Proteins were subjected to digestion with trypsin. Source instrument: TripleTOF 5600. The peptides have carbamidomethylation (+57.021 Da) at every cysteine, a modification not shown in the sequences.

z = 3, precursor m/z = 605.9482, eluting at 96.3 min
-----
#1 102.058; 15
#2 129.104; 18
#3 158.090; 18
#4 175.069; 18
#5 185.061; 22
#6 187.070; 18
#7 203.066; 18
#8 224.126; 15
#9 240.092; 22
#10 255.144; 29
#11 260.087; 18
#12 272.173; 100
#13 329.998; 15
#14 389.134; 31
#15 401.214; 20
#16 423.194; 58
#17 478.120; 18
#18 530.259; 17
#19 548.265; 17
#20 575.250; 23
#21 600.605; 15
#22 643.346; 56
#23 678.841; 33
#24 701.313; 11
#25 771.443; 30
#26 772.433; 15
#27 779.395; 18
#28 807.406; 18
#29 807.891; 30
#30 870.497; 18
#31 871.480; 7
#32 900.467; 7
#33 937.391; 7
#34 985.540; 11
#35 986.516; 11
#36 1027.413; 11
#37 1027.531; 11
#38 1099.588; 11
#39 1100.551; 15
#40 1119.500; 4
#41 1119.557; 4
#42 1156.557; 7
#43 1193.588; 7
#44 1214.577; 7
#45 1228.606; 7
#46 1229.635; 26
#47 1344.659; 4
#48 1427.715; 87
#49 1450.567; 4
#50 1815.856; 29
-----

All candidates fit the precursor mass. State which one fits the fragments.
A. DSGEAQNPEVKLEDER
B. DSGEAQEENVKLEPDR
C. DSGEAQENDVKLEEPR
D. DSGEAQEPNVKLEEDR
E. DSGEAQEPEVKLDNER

C fits best. b and y ions with a match: 8 for A, 8 for B, 15 for C, 9 for D and 8 for E.

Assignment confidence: 99%
Peaks accounted for: 158.090 y1-17 | 175.069 a2 | 203.066 b2 | 255.144 y2-17 | 260.087 b3 | 272.173 y2 | 389.134 b4 | 401.214 y3 | 530.259 y4 | 643.346 y5 | 678.841 y11^2 | 771.443 y6 | 807.406 y14^2 | 870.497 y7 | 985.540 y8 | 1027.413 b10-18 | 1099.588 y9 | 1228.606 y10 | 1427.715 y12